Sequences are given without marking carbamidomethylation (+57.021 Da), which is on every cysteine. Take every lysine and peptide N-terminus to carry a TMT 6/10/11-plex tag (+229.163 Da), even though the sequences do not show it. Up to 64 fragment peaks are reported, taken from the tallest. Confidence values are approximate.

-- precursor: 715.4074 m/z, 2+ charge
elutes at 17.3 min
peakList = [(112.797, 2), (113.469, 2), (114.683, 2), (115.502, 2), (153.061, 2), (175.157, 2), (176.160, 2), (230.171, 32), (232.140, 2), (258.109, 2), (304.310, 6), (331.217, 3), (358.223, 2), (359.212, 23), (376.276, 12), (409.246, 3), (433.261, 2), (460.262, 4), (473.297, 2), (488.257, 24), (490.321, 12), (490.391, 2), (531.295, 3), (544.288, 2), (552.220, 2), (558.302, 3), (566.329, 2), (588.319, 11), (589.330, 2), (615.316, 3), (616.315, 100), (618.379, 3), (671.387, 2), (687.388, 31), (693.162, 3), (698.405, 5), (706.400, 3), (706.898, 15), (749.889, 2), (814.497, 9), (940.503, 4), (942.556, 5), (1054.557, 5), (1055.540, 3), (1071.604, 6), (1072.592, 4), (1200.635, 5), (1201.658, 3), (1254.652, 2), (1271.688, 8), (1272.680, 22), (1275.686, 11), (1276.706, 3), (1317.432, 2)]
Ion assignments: intact tag 230.171, EQ internal 258.109, a_1 331.217, y_4^2+ 358.223, b_1 359.212, y_1 376.276, a_2 460.262, y_2-17 473.297, b_2 488.257, y_2 490.321, a_3 588.319, b_3 616.315, y_3 618.379, y_4-17 698.405, p-18^2+ 706.400, p-17^2+ 706.898, y_5 814.497, b_6 940.503, y_6 942.556, b_7 1054.557, y_7 1071.604
Candidate peptides:
#1 EEQVPQNK	99%
Mods: only the fixed ones; Formula: C56[13C]8H106N14[15N]2O20; Theoretical neutral mass: 1428.7978 Da; Bonds covered: 7 of 7; Order taken from the database: none

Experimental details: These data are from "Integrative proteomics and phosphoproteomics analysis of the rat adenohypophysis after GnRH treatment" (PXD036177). Source organism: Rattus norvegicus. Experimental condition: material: adenohypophysis; multiplexed conditions: negative control and GnRH (gonadorelin) treated. Digest: trypsin. Spectra from Q Exactive HF, fragmentation method HCD.